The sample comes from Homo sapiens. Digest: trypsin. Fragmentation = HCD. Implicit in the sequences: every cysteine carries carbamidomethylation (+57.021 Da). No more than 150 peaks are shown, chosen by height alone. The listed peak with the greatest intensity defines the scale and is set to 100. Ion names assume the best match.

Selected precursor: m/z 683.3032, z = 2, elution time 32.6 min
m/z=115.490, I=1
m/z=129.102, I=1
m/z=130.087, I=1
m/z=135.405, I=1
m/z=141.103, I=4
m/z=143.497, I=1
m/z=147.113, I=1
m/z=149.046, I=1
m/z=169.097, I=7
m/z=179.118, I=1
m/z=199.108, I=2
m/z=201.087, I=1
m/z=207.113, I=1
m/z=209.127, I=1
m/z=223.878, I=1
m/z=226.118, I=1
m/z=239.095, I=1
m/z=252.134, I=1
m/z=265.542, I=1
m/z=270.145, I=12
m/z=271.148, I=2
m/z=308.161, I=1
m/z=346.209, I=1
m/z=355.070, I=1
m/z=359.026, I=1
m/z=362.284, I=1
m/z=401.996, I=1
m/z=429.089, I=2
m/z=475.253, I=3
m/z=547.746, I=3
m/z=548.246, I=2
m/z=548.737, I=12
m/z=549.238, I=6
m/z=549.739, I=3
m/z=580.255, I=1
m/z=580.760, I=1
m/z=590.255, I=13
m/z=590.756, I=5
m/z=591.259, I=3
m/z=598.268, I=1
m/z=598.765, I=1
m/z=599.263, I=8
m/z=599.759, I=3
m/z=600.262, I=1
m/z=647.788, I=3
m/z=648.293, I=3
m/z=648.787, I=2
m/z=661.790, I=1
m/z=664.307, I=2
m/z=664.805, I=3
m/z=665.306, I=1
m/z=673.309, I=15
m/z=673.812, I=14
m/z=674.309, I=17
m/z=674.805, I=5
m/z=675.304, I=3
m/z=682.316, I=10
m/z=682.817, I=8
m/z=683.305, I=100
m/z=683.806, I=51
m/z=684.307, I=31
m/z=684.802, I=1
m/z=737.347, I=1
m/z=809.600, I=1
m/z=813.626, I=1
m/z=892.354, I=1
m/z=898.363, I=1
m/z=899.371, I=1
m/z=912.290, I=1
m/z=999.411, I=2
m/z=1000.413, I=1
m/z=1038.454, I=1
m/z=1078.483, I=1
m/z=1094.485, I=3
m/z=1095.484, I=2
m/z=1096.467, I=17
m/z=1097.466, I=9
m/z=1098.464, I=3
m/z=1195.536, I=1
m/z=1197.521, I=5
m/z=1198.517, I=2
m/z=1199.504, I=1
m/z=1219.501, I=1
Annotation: 129.102: y(1)-H2O; 130.087: y(1)-NH3; 141.103: a(2); 147.113: y(1); 169.097: b(2); 199.108: PT internal; 201.087: EA internal; 252.134: b(3)-H2O; 270.145: b(3); 271.148: b(3) iso1; 548.737: y(9)++; 549.238: y(9)++ iso1; 549.739: y(9)++ iso2; 590.255: y(10)-H2O++; 590.756: y(10)-H2O++ iso1; 591.259: y(10)-H2O++ iso2; 599.263: y(10)++; 599.759: y(10)++ iso1; 600.262: y(10)++ iso2; 647.788: y(11)++; 648.293: y(11)++ iso1; 674.309: prec-H2O++; 674.805: prec-H2O++ iso1; 675.304: prec-H2O++ iso2; 683.305: prec++; 683.806: prec++ iso1; 684.307: prec++ iso2; 684.802: prec++ iso3; 898.363: y(7); 899.371: y(7) iso1; 999.411: y(8); 1000.413: y(8) iso1; 1096.467: y(9); 1097.466: y(9) iso1; 1098.464: y(9) iso2; 1197.521: y(10); 1198.517: y(10) iso1; 1219.501: b(11)
Match: APTPTCFDEAQ[Deamidated]K (prob. 0.99)
Calculated monoisotopic mass: 1364.5918 Da; Intensity explained: 80%; Backbone bonds with an ion: 6 of 11; Protein's organism: Homo sapiens; Neutral mass: 1364.592 Da